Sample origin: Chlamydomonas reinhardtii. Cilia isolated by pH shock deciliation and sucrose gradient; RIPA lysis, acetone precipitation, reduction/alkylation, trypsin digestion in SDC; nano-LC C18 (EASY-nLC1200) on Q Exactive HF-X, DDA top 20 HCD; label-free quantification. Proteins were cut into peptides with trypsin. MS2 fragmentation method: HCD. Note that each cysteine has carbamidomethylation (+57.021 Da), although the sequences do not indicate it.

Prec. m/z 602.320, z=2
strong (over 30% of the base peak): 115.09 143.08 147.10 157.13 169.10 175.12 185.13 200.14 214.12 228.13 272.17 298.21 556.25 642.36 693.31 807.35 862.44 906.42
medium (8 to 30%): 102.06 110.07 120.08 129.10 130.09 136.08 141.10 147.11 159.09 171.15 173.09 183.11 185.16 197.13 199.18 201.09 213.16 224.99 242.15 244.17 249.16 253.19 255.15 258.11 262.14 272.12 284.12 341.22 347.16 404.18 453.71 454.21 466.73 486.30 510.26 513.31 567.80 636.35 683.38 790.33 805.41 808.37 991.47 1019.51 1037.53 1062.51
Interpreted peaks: 110.07 -> imm(H); 136.08 -> imm(Y); 157.13 -> a2; 175.12 -> y1; 185.13 -> b2; 298.21 -> b3; 347.16 -> y5++; 404.18 -> y6++; 453.71 -> y7++; 454.21 -> y7++ 13C; 510.26 -> y8++; 556.25 -> y4; 693.31 -> y5; 790.33 -> y6-NH3; 807.35 -> y6; 906.42 -> y7; 1019.51 -> y8
Possible peptides:
1. ALLVNHSYMR, probability 99%
Modified residues: none
Molecular formula: C53H86N16O14S
Calculated mass: 1202.6230 Da
Share of listed intensity explained: 38%
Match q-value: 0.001
From protein: Heterokaryon incompatibility domain-containing protein (CHLRE_08g358564v5, A0A2K3DGA6)
Protein's organism: Chlamydomonas reinhardtii
Stretches of unproven order: A1-L2, S7-M9
Apparently also in the isolation window: AAAEGYEQLPR, 2+, precursor 602.80. Ions: 143.08 -> b2; 214.12 -> b3; 272.17 -> y2; 513.31 -> y4; 642.36 -> y5; 862.44 -> y7; 1062.51 -> y9